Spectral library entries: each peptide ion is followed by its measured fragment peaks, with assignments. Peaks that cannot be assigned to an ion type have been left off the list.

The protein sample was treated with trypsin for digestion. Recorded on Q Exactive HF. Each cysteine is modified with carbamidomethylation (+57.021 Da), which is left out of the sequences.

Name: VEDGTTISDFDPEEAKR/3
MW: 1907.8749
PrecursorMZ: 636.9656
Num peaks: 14
175.119 33 y1
187.144 17 internal-TI-CO
201.123 60 a2
215.139 11 internal-TI
229.118 35 b2
365.196 28 y6 2+
503.294 9 y4
632.340 9 y5
729.388 100 y6
844.406 18 y7
991.474 14 y8
1106.506 13 y9
1193.542 47 y10
1306.629 10 y11
Certainty: almost certain